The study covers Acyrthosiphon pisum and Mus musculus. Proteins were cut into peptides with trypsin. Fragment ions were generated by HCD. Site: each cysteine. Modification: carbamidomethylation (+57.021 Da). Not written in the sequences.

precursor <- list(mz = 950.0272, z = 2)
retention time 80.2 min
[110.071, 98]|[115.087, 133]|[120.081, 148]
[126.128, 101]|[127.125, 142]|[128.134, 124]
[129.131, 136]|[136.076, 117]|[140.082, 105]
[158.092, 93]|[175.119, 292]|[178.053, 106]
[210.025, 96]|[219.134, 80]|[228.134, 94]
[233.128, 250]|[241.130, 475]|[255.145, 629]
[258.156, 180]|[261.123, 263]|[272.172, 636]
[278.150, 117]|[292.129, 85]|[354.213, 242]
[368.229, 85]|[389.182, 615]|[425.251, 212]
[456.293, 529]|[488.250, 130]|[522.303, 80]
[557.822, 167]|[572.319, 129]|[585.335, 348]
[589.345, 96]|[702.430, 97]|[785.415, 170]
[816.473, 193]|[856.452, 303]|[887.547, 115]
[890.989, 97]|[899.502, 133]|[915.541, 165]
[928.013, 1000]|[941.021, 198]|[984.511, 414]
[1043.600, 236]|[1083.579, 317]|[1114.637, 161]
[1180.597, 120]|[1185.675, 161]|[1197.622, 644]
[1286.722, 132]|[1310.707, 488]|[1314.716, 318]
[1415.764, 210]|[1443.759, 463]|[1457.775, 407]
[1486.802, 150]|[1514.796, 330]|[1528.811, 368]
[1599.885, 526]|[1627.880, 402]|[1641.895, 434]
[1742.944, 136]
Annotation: y1 +R = 175.119, y2 +P = 272.172, y4 +AL = 456.293, y5 +E = 585.335, y7 +AE = 785.415, y8 +A = 856.452, y9 +Q = 984.511, y10 +V = 1083.579, y11 +N = 1197.622, y12 +L = 1310.707, y13 +F = 1457.775, y14 +A = 1528.811, y15 +L = 1641.895, y16^2 +R = 899.502, b2 +TR = 258.156, b5 +LAF = 589.345, b6 +L = 702.430, b7 +N = 816.473, b8 +V = 915.541, b9 +Q = 1043.600, b9^2 = 522.303, b10 +A = 1114.637, b10^2 = 557.822, b11 +A = 1185.675, b12 +E = 1314.716, b13 +E = 1443.759, b14 +A = 1514.796, b15 +L = 1627.880, y1-NH3 = 158.092, y2-NH3 = 255.145, y3-NH3 = 368.229, y11-NH3 = 1180.597, y16-NH3^2 = 890.989, b2-NH3 = 241.130, b3-NH3 = 354.213, b4-NH3 = 425.251, b5-NH3 = 572.319, a8 = 887.547, a12 = 1286.722, a13 = 1415.764, a14 = 1486.802, a15 = 1599.885, prec-H2O^2 = 941.021, internal LN = 228.134, F immonium = 120.081
Top hit: TRLAFLNVQAAEEALPR
Confidence in the match: near certain
Formula: C84H139N25O25
Theoretical neutral mass: 1898.0374 Da
Protein's organism: Mus musculus
Residues whose order the peaks leave open: none